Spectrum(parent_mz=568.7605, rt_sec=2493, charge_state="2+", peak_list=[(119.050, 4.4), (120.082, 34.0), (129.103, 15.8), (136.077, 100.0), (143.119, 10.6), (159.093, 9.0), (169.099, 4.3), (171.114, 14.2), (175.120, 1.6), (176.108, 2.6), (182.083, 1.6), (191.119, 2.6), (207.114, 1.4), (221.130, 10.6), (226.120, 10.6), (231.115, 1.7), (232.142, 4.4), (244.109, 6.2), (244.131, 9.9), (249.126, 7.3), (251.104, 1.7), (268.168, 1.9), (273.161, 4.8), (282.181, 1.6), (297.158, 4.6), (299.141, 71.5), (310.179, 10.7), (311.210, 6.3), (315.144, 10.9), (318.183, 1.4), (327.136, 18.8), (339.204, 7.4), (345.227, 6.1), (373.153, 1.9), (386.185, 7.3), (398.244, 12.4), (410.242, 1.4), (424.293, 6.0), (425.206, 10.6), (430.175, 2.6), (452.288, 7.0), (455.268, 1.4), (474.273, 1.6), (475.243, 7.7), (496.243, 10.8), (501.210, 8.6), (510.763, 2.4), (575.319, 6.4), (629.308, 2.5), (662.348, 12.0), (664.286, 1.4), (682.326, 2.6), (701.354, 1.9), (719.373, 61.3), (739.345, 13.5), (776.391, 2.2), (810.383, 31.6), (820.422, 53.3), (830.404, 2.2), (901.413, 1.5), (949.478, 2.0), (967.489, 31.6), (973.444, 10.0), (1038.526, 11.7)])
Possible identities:
1. YYAGWADKY (prob. 99%)
PTMs: none | Chemical formula: C56H69N11O15 | Calculated monoisotopic mass: 1135.4975 Da | Measured neutral mass: 1135.506 Da | Residues the ladder does not order: none
Fragment ions: Imm-Y (136.08), Imm-W (159.09), y1 (182.08), a2 (299.14), y2 (310.18), b2 (327.14), int. WAD (373.15), int. AGWA (386.19), y3 (425.21), int. GWAD (430.18), y4 (496.24), y5 (682.33), y6 (739.35), y7 (810.38), y8 (973.44)

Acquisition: The specimen is from Homo sapiens. Fragmentation | HCD.